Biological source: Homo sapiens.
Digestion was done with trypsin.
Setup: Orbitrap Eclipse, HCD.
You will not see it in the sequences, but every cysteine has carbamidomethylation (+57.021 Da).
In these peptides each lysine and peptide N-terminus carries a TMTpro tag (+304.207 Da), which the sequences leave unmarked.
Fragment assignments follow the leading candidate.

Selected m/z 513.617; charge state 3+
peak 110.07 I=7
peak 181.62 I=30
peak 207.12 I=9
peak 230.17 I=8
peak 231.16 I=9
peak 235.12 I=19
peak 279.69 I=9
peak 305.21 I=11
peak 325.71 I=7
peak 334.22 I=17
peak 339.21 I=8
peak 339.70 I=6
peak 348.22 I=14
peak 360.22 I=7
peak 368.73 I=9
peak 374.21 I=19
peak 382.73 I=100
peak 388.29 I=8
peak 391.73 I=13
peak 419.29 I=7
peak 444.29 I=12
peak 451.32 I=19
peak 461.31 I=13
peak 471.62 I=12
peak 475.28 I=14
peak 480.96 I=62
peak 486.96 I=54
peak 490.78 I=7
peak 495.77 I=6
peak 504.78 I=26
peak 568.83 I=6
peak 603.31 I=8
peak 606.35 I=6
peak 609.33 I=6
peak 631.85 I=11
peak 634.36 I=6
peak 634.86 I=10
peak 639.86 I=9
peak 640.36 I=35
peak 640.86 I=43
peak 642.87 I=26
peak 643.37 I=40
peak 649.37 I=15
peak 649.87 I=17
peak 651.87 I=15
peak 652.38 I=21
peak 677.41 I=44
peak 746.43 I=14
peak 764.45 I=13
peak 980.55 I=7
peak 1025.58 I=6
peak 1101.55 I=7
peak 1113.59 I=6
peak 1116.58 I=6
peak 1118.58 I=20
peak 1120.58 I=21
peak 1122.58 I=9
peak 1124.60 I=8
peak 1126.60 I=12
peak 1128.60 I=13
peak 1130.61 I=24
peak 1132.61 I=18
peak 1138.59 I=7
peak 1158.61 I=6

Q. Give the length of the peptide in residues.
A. 7 residues in total.

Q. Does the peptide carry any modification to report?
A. Yes; phosphorylation on S4.

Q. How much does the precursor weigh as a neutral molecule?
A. 1537.829 Da, the result of (m/z minus 1.00728) times 3.

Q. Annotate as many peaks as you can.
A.
- 451.32: y1 +K
- 677.41: y3 +PE
- 339.21: y3^2
- 461.31: b1 +R
- 231.16: b1^2
- 279.69: b2^2 +P
- 348.22: b3^2 +H
- 746.43: y4-H3PO4
- 980.55: y6-H3PO4
- 490.78: y6-H3PO4^2
- 339.70: b3-NH3^2
- 764.45: b4-H3PO4
- 382.73: b4-H3PO4^2
- 495.77: b6-H3PO4^2
- 480.96: parent-H3PO4^3
- 110.07: imm(H)
- 305.21: whole tag

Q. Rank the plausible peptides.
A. RPHS[+79.9663]PEK
How sure: secure

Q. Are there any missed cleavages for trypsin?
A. No site was missed.

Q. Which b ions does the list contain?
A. b1, b2 and b3.